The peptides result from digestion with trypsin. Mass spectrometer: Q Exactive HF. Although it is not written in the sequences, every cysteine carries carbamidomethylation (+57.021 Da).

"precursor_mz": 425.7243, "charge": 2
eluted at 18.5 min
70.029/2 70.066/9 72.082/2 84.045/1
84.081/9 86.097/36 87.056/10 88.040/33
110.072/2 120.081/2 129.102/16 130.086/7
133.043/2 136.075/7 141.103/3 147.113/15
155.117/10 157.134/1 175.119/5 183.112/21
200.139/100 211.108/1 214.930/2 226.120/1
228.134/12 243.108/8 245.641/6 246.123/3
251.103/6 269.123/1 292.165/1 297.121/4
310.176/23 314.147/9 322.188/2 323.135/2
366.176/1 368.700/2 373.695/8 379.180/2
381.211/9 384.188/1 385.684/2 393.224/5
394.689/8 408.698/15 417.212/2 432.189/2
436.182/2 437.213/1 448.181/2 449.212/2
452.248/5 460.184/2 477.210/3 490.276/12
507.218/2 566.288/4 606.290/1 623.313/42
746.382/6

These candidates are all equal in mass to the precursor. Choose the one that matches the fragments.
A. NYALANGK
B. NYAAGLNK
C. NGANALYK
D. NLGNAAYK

Answer: D

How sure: firm
Annotated peaks: immonium K-NH3 at 84.081, immonium L/I at 86.097, a1 at 87.056, y1-H2O at 129.102, y1-NH3 at 130.086, immonium Y at 136.075, y1 at 147.113, a2 at 200.139, b2-NH3 at 211.108, b2 at 228.134, internal-GNA at 243.108, y2-H2O at 292.165, y2 at 310.176, internal-GNAA at 314.147, y7^2+ at 368.700, y3 at 381.211, prec-NH3^2+ at 417.212, y4 at 452.248, y5 at 566.288, y6-NH3 at 606.290, y6 at 623.313